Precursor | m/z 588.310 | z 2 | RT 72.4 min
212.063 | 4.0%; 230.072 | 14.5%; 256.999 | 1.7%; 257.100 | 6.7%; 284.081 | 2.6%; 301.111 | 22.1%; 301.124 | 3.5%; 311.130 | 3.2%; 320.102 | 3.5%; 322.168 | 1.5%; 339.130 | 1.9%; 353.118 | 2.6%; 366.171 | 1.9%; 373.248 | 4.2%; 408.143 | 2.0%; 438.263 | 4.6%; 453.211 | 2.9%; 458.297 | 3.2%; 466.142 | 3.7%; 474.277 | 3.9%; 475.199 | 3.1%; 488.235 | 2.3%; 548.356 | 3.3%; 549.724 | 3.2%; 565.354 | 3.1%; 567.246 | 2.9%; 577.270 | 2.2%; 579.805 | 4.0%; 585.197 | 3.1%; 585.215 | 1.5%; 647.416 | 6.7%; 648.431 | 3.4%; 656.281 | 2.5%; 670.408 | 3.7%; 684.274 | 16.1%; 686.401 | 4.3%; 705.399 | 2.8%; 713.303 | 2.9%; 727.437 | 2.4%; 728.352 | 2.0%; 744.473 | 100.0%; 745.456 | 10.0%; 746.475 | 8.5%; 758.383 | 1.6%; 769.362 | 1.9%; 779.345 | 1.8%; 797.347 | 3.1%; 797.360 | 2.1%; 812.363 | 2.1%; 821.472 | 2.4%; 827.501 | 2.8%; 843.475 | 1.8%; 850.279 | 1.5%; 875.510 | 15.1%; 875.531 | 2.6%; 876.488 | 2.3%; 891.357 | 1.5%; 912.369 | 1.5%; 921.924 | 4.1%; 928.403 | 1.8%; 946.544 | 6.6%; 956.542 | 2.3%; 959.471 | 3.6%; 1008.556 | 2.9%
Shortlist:
  DNAMPVFLLR: 0.99
Modifications: none | Formula: C53H86N14O14S | Explained intensity: 53% | Source protein: WD repeat- and FYVE domain-containing protein 4 (WDFY4, Q6ZS81) | Precursor neutral mass: 1174.605 Da
Assignments:
212.063 | 4.0% b2-H2O; 230.072 | 14.5% b2; 256.999 | 1.7% none; 257.100 | 6.7% none; 284.081 | 2.6% b3-NH3; 301.111 | 22.1% b3; 301.124 | 3.5% none; 311.130 | 3.2% none; 320.102 | 3.5% none; 322.168 | 1.5% none; 339.130 | 1.9% none; 353.118 | 2.6% none; 366.171 | 1.9% none; 373.248 | 4.2% none; 408.143 | 2.0% none; 438.263 | 4.6% y7²⁺; 453.211 | 2.9% none; 458.297 | 3.2% none; 466.142 | 3.7% none; 474.277 | 3.9% none; 475.199 | 3.1% none; 488.235 | 2.3% none; 548.356 | 3.3% y4; 549.724 | 3.2% none; 565.354 | 3.1% none; 567.246 | 2.9% none; 577.270 | 2.2% none; 579.805 | 4.0% parent-NH3²⁺; 585.197 | 3.1% none; 585.215 | 1.5% none; 647.416 | 6.7% y5; 648.431 | 3.4% none; 656.281 | 2.5% none; 670.408 | 3.7% none; 684.274 | 16.1% none; 686.401 | 4.3% none; 705.399 | 2.8% none; 713.303 | 2.9% none; 727.437 | 2.4% y6-NH3; 728.352 | 2.0% none; 744.473 | 100.0% y6; 745.456 | 10.0% none; 746.475 | 8.5% none; 758.383 | 1.6% none; 769.362 | 1.9% none; 779.345 | 1.8% none; 797.347 | 3.1% none; 797.360 | 2.1% none; 812.363 | 2.1% none; 821.472 | 2.4% none; 827.501 | 2.8% none; 843.475 | 1.8% none; 850.279 | 1.5% none; 875.510 | 15.1% y7; 875.531 | 2.6% none; 876.488 | 2.3% none; 891.357 | 1.5% none; 912.369 | 1.5% none; 921.924 | 4.1% none; 928.403 | 1.8% none; 946.544 | 6.6% y8; 956.542 | 2.3% none; 959.471 | 3.6% none; 1008.556 | 2.9% none

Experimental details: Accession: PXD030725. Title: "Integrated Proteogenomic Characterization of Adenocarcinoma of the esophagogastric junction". Sample origin: Homo sapiens. Recorded for this sample: material: esophagogastric junction tissue. Digestion of the proteins employed trypsin. The mass spectrometer was autoflex.